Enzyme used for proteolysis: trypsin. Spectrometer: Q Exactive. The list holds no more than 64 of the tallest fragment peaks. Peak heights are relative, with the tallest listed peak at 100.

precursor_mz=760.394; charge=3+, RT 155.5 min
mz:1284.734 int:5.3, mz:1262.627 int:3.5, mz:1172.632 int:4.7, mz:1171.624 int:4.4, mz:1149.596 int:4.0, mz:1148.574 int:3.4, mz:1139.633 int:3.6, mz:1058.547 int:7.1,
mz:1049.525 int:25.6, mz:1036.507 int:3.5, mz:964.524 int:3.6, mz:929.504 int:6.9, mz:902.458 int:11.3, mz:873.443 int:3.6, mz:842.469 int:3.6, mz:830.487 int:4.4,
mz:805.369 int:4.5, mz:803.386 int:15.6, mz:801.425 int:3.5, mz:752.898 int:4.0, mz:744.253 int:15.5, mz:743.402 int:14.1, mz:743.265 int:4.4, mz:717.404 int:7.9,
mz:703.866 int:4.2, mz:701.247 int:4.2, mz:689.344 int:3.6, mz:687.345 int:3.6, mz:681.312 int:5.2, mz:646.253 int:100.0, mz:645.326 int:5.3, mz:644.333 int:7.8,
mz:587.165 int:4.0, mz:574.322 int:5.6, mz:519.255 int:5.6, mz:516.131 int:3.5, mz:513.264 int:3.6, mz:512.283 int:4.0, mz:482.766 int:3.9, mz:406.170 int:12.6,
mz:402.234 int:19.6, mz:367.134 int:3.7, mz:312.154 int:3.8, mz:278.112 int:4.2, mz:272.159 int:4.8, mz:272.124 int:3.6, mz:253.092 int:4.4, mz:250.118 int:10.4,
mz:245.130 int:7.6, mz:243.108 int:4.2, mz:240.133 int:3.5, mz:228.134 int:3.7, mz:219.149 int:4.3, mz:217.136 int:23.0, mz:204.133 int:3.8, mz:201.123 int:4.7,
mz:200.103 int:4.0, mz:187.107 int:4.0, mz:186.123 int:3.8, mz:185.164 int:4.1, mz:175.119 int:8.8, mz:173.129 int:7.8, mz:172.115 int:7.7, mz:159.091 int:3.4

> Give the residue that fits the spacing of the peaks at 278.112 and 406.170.
The gap equals 128.058 and corresponds to glutamine (Q), which has a residue mass of 128.059.

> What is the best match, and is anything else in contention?
- NYQILSVAQNVFVNDEQAVK (confident, 99%)

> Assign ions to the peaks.
574.322 y5 | 689.344 y6 | 803.386 y7 | 902.458 y8 | 1049.525 y9 | 1148.574 y10 | 1262.627 y11 | 278.112 b2 | 406.170 b3 | 519.255 b4 | 687.345 y12-NH3(2+) | 250.118 a2

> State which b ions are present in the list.
b2, b3 and b4.